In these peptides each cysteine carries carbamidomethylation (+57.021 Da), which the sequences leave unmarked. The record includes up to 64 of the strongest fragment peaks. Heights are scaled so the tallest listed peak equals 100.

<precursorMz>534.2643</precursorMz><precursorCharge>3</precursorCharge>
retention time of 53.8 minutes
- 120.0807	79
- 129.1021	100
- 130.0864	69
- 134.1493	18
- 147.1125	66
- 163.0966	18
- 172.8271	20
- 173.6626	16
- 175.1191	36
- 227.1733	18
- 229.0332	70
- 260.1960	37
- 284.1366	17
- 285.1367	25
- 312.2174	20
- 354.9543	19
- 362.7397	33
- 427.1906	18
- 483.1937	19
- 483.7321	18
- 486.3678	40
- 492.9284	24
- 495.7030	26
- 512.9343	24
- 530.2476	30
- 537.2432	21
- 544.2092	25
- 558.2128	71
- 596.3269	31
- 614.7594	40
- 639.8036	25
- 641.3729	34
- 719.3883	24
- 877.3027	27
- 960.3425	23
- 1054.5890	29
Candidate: M[Oxidation]DFHSQDTHLILK
Assignment confidence: confident
Mass error: -0.3 ppm | Share of listed intensity explained: 61% | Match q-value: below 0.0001 | Protein's organism: Homo sapiens | Order not fixed by the main ion series: M1-F3, S5-D7
Fragment ions: y1+ 147.1125, y2+ 260.1960, y4+ 486.3678, y5++ 312.2174, y6++ 362.7397, y9+ 1054.5890, y10++ 596.3269, b7+ 877.3027, b9++ 558.2128, b10++ 614.7594, y1-H2O+ 129.1021, y1-NH3+ 130.0864, b8-H2O+ 960.3425, precursor-CH4SO+++ 512.9343, internal LI 227.1733, internal FH 285.1367, Imm-F 120.0807

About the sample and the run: Material from Homo sapiens was analysed. Proteins were proteolysed with trypsin. Data were collected with HCD fragmentation on Orbitrap Eclipse.